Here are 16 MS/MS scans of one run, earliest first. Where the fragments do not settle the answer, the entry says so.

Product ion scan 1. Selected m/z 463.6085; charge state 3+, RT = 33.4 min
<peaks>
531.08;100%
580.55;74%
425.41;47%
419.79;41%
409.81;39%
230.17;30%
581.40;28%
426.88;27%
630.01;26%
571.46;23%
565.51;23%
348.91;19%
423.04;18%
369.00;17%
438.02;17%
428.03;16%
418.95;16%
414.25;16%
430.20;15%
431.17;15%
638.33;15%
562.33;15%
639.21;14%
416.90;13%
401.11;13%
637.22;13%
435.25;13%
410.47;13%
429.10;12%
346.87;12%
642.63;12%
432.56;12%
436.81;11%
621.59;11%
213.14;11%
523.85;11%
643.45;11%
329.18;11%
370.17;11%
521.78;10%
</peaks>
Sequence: DNVLEKKSSKKL
Confidence: 0.99
Error: +0.1 ppm | Cleavages seen: 5 of 11
Fragment annotation:
230.17 → b2
329.18 → b3
409.81 → y7^2
425.41 → y11^3 or b4-NH3
531.08 → y9^2
562.33 → y5
565.51 → b10^2
571.46 → b5 or y10-H2O^2
580.55 → y10^2

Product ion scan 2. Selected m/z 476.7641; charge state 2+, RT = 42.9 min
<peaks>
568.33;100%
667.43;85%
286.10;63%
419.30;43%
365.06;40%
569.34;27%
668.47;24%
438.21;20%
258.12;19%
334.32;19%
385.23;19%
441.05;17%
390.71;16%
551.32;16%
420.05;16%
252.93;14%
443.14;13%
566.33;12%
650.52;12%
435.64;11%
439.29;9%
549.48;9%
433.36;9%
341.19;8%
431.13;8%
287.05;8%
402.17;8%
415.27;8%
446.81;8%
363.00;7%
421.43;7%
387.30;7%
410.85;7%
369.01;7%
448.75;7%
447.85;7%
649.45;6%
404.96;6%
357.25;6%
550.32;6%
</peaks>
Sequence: DGLVLNHGK
Confidence: 0.99
Error: -0.1 ppm | Cleavages seen: 5 of 8
Fragment annotation:
258.12 → a3
286.10 → b3
334.32 → y6^2
341.19 → y3
357.25 → a4
385.23 → b4
390.71 → y7^2
419.30 → y8^2
438.21 → y4-NH3
551.32 → y5-NH3
568.33 → y5
569.34 → y5+i
649.45 → y6-H2O
667.43 → y6
668.47 → y6+i

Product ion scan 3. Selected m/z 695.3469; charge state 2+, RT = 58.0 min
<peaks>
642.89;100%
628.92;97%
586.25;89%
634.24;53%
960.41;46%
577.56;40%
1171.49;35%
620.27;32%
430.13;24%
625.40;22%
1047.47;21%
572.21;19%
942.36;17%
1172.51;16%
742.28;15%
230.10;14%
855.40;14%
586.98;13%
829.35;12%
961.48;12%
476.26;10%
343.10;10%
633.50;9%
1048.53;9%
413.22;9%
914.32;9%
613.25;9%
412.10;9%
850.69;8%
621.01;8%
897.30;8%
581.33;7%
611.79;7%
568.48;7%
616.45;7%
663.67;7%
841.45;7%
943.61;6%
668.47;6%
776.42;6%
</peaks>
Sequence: DNISPSTAQKEIS
Confidence: 0.99
Error: +0.7 ppm | Cleavages seen: 7 of 12
Fragment annotation:
230.10 → b2
343.10 → b3
412.10 → b4-H2O
413.22 → b4-NH3
430.13 → b4
476.26 → y4
628.92 → y12-H2O^2
642.89 → b12^2
776.42 → y7
897.30 → b9-NH3
914.32 → b9
942.36 → y9-H2O
960.41 → y9
961.48 → y9+i
1047.47 → y10
1048.53 → y10+i
1171.49 → b11
1172.51 → b11+i

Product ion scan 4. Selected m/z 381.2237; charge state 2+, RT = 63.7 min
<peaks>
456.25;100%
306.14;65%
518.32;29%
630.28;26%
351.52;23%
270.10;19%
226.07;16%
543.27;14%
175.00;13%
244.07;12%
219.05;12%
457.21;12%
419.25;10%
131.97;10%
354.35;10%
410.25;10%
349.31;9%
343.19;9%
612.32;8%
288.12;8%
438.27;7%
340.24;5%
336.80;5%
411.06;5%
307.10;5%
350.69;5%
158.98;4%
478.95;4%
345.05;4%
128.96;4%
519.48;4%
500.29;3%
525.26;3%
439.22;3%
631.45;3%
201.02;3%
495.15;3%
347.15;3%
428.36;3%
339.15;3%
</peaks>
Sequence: DKVLSSL
Confidence: 0.55
Competing matches: KDVISSL (confidence 0.25); GATLLSSL (confidence 0.15)
The evidence is split between these peptides.
Fragment annotation (first sequence):
131.97 → y1
219.05 → y2
226.07 → b2-H2O
244.07 → b2
288.12 → y3-H2O
306.14 → y3
343.19 → b3
419.25 → y4
438.27 → b4-H2O
456.25 → b4
457.21 → b4+i
500.29 → y5-H2O
518.32 → y5
519.48 → y5+i
525.26 → b5-H2O
543.27 → b5
612.32 → b6-H2O
630.28 → b6
631.45 → b6+i

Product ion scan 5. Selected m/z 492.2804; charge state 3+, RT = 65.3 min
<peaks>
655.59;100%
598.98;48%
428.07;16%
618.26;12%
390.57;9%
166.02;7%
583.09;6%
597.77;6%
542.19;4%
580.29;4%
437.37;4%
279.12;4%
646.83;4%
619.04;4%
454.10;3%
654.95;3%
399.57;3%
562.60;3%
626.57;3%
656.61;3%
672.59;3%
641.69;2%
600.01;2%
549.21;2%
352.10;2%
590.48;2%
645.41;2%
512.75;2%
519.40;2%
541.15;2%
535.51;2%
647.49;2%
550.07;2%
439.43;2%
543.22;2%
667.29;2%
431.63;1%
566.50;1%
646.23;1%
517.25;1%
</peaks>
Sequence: DAKSDKPKNVLIF
Confidence: 0.90
Error: +0.2 ppm | Cleavages seen: 3 of 12
Fragment annotation:
166.02 → y1
279.12 → y2
598.98 → b11^2
645.41 → b6
655.59 → b12^2

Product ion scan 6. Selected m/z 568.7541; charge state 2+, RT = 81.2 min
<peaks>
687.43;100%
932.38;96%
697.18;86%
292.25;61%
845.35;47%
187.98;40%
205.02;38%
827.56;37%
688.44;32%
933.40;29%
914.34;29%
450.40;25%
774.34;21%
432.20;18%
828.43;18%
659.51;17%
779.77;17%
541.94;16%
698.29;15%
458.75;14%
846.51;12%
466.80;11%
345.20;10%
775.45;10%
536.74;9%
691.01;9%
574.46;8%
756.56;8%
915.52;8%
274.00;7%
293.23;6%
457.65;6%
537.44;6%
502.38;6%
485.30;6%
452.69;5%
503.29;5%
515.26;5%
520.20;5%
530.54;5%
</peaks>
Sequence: DSHYALSASW
Confidence: 0.99
Error: +0.2 ppm | Cleavages seen: 5 of 9
Fragment annotation:
205.02 → y1
274.00 → y2-H2O
292.25 → y2
345.20 → y3-H2O
432.20 → y4-H2O
450.40 → y4
458.75 → y8-H2O^2
466.80 → b9^2
485.30 → b4-H2O
502.38 → y9-H2O^2
574.46 → b5
687.43 → b6
688.44 → b6+i
774.34 → b7
775.45 → b7+i
845.35 → b8
846.51 → b8+i
914.34 → b9-H2O
915.52 → b9-H2O+i
932.38 → b9
933.40 → b9+i

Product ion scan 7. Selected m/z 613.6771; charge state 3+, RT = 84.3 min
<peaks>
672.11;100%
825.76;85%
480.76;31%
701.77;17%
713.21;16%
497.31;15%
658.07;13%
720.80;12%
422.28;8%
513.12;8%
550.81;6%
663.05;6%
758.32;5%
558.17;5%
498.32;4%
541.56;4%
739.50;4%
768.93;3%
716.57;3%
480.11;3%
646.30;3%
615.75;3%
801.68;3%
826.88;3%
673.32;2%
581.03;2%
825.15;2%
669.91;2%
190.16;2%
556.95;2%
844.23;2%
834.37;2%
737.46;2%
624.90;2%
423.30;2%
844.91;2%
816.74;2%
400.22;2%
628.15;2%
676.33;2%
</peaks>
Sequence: DILRKSGC(cam)SVILPPING
Confidence: 0.90
Error: +0.6 ppm | Cleavages seen: 5 of 16
Fragment annotation:
190.16 → y2
400.22 → y4
480.76 → b13^3
497.31 → y5
672.11 → b12^2
713.21 → b6
720.80 → b13^2
768.93 → b14^2
825.76 → b15^2

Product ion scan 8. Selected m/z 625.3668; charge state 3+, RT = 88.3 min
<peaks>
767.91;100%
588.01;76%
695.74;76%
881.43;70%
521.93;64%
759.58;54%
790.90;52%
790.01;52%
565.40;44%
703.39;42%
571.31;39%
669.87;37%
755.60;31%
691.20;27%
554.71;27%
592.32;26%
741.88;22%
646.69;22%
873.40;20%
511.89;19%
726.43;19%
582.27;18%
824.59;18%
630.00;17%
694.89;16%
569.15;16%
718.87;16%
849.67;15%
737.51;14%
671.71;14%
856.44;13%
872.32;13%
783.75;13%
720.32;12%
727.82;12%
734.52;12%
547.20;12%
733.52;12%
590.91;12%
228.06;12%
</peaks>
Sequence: (ac)-AGGIELAKKAIRSLKNY
Confidence: 0.99
Error: +0.0 ppm | Cleavages seen: 9 of 16
Fragment annotation:
228.06 → b3
547.20 → y9^2
565.40 → b16^3 or b6-H2O
588.01 → y16^3
646.69 → y11^2
669.87 → b13^2
703.39 → y12^2
726.43 → b14^2
767.91 → y13^2
790.01 → b15^2
881.43 → y16^2

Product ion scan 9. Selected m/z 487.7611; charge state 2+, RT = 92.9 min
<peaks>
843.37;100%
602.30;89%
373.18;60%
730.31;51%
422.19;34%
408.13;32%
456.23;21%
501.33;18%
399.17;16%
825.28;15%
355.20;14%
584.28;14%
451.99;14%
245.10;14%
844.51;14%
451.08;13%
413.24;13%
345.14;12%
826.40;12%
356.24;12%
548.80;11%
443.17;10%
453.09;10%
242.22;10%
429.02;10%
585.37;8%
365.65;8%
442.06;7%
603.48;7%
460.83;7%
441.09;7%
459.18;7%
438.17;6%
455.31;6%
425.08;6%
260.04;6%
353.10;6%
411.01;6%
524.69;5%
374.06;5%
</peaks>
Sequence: DSGLTQQIL
Confidence: 0.99
Error: -0.4 ppm | Cleavages seen: 5 of 8
Fragment annotation:
245.10 → y2
260.04 → b3
345.14 → a4
355.20 → y3-H2O or b4-H2O
373.18 → y3 or b4
456.23 → b5-H2O
501.33 → y4
584.28 → y5-H2O or b6-H2O
602.30 → y5
603.48 → y5+i
730.31 → b7
825.28 → b8-H2O
843.37 → b8
844.51 → b8+i

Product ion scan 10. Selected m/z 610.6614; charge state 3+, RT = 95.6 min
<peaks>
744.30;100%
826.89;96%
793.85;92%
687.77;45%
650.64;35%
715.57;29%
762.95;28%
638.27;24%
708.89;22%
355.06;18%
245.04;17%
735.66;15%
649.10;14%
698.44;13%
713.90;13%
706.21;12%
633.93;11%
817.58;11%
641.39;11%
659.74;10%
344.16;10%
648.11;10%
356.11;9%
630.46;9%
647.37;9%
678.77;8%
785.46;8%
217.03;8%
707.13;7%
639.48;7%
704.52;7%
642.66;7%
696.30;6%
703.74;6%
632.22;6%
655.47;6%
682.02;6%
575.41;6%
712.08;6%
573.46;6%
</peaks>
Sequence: DEVLDLEKAGIKVIQC(cam)
Confidence: 0.99
Error: +1.0 ppm | Cleavages seen: 7 of 15
Fragment annotation:
217.03 → a2
245.04 → b2
344.16 → b3
573.46 → y10^2
647.37 → y5
687.77 → y12^2
706.21 → b13^2
744.30 → y13^2
793.85 → y14^2
817.58 → y7 or b15-H2O^2
826.89 → b15^2

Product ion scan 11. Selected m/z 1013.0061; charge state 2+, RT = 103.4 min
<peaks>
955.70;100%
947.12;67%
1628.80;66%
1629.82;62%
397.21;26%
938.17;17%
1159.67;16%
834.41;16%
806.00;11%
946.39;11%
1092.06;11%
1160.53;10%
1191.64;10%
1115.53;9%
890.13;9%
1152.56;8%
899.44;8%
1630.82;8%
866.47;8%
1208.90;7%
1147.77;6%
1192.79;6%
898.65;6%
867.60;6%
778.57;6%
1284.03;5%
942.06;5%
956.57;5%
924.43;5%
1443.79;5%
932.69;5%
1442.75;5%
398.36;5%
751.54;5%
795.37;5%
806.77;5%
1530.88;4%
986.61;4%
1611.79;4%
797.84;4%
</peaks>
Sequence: DIQYGKEPNNPWSVPALP
Confidence: 0.90
Error: -1.3 ppm | Cleavages seen: 4 of 17
Fragment annotation:
397.21 → y4
398.36 → y4+i
751.54 → y7-H2O
806.00 → b14-H2O^2
834.41 → b7
866.47 → y8
890.13 → y16-H2O^2 or b16-H2O^2
955.70 → y17^2 or b17^2
1159.67 → b10
1160.53 → b10+i
1191.64 → y11
1192.79 → y11+i
1442.75 → b12
1443.79 → b12+i
1611.79 → b14-NH3
1628.80 → b14
1629.82 → b14+i

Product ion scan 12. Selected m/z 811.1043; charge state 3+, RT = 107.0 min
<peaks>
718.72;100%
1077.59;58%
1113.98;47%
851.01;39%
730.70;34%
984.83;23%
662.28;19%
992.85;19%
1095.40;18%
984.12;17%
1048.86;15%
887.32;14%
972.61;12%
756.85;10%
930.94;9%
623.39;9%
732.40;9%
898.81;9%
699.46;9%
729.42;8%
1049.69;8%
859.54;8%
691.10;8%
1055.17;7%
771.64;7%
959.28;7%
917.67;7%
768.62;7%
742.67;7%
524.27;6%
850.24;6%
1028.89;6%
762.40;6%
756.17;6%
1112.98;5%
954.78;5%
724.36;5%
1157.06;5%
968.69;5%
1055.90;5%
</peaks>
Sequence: (ac)-SLPIAVYSLSVKGKDVPAVEEST
Confidence: 0.90
Error: +0.7 ppm | Cleavages seen: 6 of 22
Fragment annotation:
524.27 → b5
623.39 → b6
699.46 → b20^3
730.70 → y21^3
732.40 → y7
954.78 → y18^2
968.69 → b9-H2O
984.12 → b19^2
1048.86 → b20^2
1095.40 → y21^2

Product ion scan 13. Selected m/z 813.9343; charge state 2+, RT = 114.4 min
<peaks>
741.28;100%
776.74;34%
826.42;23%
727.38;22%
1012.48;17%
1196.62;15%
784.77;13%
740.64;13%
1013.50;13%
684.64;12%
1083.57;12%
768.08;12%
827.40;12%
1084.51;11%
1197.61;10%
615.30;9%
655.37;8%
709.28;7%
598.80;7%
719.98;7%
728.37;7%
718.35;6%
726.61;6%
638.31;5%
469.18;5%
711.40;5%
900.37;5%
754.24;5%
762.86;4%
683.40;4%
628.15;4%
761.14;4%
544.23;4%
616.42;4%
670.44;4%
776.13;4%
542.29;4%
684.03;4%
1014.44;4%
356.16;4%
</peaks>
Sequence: DVREQVVWALGNIAG
Confidence: 0.99
Error: +0.9 ppm | Cleavages seen: 8 of 14
Fragment annotation:
356.16 → y4-H2O
542.29 → b9^2
544.23 → y6
598.80 → b10^2
615.30 → y7
616.42 → y7+i
628.15 → b5
709.28 → b6-H2O
727.38 → b6
728.37 → b6+i
741.28 → b13^2
776.74 → b14^2
826.42 → b7
827.40 → b7+i
900.37 → y9
1012.48 → b8
1013.50 → b8+i
1083.57 → b9
1196.62 → b10
1197.61 → b10+i

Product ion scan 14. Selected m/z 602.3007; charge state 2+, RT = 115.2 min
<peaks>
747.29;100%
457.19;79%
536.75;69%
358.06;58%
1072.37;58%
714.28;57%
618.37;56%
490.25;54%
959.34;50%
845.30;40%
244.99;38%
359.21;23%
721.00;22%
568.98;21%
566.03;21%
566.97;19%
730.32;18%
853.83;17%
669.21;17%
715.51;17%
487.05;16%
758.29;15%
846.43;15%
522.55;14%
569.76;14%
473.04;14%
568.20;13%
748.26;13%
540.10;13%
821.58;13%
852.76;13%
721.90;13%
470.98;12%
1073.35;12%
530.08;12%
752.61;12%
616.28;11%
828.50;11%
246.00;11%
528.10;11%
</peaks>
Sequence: DELVEQMNLL
Confidence: 0.99
Error: +1.3 ppm | Cleavages seen: 7 of 9
Fragment annotation:
244.99 → b2
358.06 → b3
457.19 → b4
490.25 → y4
618.37 → y5
714.28 → b6
730.32 → y6-NH3
747.29 → y6
748.26 → y6+i
845.30 → b7
959.34 → b8 or y8
1072.37 → b9
1073.35 → b9+i

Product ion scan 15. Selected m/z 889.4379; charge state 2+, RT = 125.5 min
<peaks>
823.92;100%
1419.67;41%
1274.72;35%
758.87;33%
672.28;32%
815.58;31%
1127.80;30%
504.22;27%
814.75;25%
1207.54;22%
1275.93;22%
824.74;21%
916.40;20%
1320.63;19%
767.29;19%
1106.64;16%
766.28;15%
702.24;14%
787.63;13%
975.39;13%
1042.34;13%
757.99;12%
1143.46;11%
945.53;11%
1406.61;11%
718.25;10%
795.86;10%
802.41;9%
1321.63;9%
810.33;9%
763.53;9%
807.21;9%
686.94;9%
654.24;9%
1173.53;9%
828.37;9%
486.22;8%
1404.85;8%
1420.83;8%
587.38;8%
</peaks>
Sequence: DMKEPADGTDFLVNLI
Confidence: 0.99
Error: +0.5 ppm | Cleavages seen: 7 of 15
Fragment annotation:
486.22 → b4-H2O
504.22 → b4
654.24 → b6-H2O
672.28 → b6
823.92 → b15^2
945.53 → b9
1106.64 → y10
1207.54 → b11
1274.72 → y12
1320.63 → b12
1321.63 → b12+i
1419.67 → b13
1420.83 → b13+i

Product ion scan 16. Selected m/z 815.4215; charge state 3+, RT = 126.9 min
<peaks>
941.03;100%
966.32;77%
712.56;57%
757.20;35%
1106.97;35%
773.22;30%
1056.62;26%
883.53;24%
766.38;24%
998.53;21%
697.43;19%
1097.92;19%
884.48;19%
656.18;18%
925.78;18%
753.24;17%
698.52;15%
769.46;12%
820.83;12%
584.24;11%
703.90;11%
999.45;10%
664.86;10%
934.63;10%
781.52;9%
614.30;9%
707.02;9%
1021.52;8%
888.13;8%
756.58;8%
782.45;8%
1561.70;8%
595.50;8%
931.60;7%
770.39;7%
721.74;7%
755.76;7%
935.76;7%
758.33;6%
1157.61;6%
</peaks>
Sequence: DRQIALWDPTNLSEPIGGFTTL
Confidence: 0.90
Error: +1.8 ppm | Cleavages seen: 10 of 21
Fragment annotation:
584.24 → b5
595.50 → y6
656.18 → b11^2
697.43 → b6
712.56 → b12^2
755.76 → b13^2
820.83 → b14^2
883.53 → b7
925.78 → b16^2
934.63 → y9
935.76 → y9+i
998.53 → b8
999.45 → b8+i
1021.52 → y10
1106.97 → b20^2
1561.70 → y15

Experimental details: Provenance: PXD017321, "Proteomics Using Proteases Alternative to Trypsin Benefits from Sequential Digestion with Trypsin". Sample from Schizosaccharomyces pombe OY26. Conditions of this sample: strain: oy26; material: whole cell lysate; extract: in-gel digest with AspN. Enzyme: Asp-N. How were the spectra acquired? On LTQ Orbitrap Elite, using CID. Low-resolution MS/MS; allow 0.5 m/z on fragment masses.